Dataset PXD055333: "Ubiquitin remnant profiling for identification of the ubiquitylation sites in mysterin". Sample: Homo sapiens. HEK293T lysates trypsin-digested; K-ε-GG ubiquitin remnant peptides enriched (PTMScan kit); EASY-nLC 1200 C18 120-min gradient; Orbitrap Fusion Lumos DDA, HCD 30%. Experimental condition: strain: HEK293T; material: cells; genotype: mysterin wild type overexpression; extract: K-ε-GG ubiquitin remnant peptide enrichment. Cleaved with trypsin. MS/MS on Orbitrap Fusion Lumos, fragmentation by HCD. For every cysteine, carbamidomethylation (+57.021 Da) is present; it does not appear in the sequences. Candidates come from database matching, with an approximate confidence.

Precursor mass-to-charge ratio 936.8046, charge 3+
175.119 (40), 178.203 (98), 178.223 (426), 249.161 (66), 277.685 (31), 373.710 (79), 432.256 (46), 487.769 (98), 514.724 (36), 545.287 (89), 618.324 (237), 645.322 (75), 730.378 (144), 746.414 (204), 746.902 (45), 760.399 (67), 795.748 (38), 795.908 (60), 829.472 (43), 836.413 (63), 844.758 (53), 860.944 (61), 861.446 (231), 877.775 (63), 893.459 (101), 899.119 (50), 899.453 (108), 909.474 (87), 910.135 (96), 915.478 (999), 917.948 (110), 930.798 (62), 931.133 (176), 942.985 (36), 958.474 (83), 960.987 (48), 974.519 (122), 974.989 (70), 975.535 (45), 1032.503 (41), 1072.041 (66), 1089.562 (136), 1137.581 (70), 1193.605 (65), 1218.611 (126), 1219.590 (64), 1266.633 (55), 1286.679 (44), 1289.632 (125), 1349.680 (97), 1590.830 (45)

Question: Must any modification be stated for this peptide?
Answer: Yes, this peptide has oxidation on M3 and a diglycine remnant of ubiquitin on K4.

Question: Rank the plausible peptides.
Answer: LYM[Oxidation]K[GG]ARPFPDGLAEDIDKGEVSAR - 0.99

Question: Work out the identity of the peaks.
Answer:
ion	m/z
y1	175.119
y4	432.256
y6	618.324
y7	746.414
y7^2	373.710
y8	861.446
y9	974.519
y9^2	487.769
y10	1089.562
y10^2	545.287
y11	1218.611
y12	1289.632
y12^2	645.322
y14^2	730.378
y16^2	836.413
y18^2	958.474
y20^2	1072.041
y21^3	795.748
y22^2	1266.633
y22^3	844.758
b6	893.459
b8	1137.581
b10	1349.680
b12^2	760.399
b13	1590.830
b13^2	795.908
b15^2	917.948
b6-CH4SO	829.472
a2	249.161
precursor-CH4SO^3	915.478
precursor-H2O^3	930.798
precursor-NH3^3	931.133